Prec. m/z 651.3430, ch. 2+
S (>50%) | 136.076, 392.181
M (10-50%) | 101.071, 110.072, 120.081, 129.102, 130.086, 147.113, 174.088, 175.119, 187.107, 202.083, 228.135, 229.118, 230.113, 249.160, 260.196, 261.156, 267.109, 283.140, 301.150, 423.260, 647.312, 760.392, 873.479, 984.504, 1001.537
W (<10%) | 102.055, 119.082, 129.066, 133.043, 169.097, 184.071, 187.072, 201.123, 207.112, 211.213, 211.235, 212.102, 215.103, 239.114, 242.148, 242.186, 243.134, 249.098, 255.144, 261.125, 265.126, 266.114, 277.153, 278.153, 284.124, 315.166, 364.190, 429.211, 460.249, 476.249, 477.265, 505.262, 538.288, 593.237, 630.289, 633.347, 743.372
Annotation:
147.11 y1 +K
261.16 y2 +N
476.25 y4 +NT
647.31 y6 +GN
760.39 y7 +I
873.48 y8 +I
1001.54 y9 +Q
202.08 b2 +NS
301.15 b3 +V
429.21 b4 +Q
129.10 y1-H2O
130.09 y1-NH3
630.29 y6-NH3
743.37 y7-NH3
984.50 y9-NH3
184.07 b2-H2O
283.14 b3-H2O
284.12 b3-NH3
174.09 a2
315.17 internal-SVQ
101.07 Q immonium
Possible peptides:
  NSVQIIGNNTNK, probability 99%
Calculated mass: 1300.6735 Da
Precursor error: -1.6 ppm
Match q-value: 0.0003

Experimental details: The peptides result from digestion with trypsin. Which instrument? Q Exactive HF.